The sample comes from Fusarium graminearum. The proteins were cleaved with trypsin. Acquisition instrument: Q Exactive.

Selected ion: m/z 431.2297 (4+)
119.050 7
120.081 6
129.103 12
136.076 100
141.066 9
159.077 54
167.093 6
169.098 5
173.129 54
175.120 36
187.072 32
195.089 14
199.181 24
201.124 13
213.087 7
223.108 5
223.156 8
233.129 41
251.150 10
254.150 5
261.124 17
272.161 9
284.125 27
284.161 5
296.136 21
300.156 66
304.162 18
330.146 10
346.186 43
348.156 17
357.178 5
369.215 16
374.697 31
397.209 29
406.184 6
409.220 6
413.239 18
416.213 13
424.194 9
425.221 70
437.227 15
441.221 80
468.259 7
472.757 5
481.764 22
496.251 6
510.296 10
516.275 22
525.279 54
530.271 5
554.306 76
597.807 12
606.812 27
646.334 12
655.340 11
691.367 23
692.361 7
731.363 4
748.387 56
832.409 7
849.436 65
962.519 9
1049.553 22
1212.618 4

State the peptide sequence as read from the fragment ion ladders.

The precursor ion at m/z 431.2297 carries charge 4+, so its neutral mass is 1720.890 Da.

In the y series, reading runs from the C-terminus and begins at water plus a proton (19.018):
y1 175.120: +156.102 = R
y2 304.162: +129.042 = E
y3 441.221: +137.059 = H
y4 554.306: +113.085 = L/I
y5 691.367: +137.061 = H
y6 748.387: +57.020 = G
y7 849.436: +101.049 = T
y8 962.519: +113.083 = L/I
y9 1049.553: +87.034 = S
y10 1212.618: +163.065 = Y
Step from the last y ion to MH+: 509.28 = a stretch of undetermined residues

The b-ion series, read from the N-terminus, with a start of 1.007 (one proton):
b 187.072: +186.065 = possibly W, or A + D, or E + G
b 300.156: +113.084 = L/I
b 413.239: +113.083 = L/I
b 510.296: +97.057 = P

These steps get as far as (186.065 Da)LLPYSLTGHLHER, leaving the gaps open. L = Leu or Ile.

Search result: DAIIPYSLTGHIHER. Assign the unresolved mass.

- DA: calculated 186.064, observed 186.065
The peptide's calculated mass is 1720.890 Da.

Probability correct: 99%
Peak identities:
- 136.076: Imm-Y
- 441.221: y3
- 554.306: y4
- 425.221: y7++
- 300.156: b3
- 849.436: y7
- 748.387: y6
- 525.279: y9++
- 159.077: a2
- 173.129: internal SL-CO
- 346.186: y5++
- 233.129: internal PY-CO
- 175.120: y1
- 187.072: b2
- 374.697: y6++
- 606.812: y10++
- 691.367: y5
- 1049.553: y9
- 481.764: y8++
- 516.275: y9-H2O++
- 296.136: internal TGH
- 304.162: y2
- 413.239: b4
- 348.156: internal PYS
- 261.124: internal PY
- 437.227: y11+++
- 195.089: internal GH
- 201.124: internal SL
- 416.213: y7-H2O++
- 597.807: y10-H2O++
- 646.334: y11-H2O++
- 655.340: y11++
- 330.146: internal PYS-H2O
- 510.296: b5
- 251.150: internal HI
- 272.161: a3
- 424.194: y3-NH3
- 962.519: y8
- 223.156: internal HI-CO
- 832.409: y7-NH3
- 167.093: internal GH-CO
- 409.220: internal LTGH
- 472.757: y8-H2O++
- 1212.618: y10
- 731.363: y6-NH3